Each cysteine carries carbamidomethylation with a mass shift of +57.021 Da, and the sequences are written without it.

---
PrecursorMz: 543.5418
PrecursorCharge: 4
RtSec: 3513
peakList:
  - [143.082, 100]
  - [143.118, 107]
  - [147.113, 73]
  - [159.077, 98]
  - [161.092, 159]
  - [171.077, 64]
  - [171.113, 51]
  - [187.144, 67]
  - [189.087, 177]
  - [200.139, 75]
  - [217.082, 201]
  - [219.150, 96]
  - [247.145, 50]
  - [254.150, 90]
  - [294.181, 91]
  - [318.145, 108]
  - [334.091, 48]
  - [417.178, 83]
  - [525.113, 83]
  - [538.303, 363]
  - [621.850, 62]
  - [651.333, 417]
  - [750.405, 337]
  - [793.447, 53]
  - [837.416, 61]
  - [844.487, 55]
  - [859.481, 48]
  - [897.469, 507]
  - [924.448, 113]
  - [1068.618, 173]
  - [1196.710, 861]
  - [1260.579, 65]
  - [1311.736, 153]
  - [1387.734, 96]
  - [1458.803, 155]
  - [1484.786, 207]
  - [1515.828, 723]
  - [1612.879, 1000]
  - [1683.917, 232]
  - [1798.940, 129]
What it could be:
1. GTITDAPGFDPLRDAEVLRK, probability 0.90
Molecular formula: C95H155N27O31; Mass error: -0.1 ppm; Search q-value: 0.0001; Protein: Annexin A11 (ANXA11, P50995); Residues: 192-211; Organism: Homo sapiens; Precursor neutral mass: 2170.138 Da
Fragment assignments:
147.113 y1 +K
1196.710 y10
1311.736 y11 +D
1458.803 y12 +F
1515.828 y13 +G
1612.879 y14 +P
538.303 y14+++
1683.917 y15 +A
1798.940 y16 +D
159.077 b2 +GT
200.139 y3-NH3++
254.150 b3-H2O
189.087 internal-TD-CO
217.082 internal-TD
417.178 internal-PGFD

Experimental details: The sample comes from Homo sapiens. Experimental condition: material: laser-microdissected glomeruli (FFPE kidney biopsy); clinical group: C3 glomerulonephritis. Enzyme: trypsin.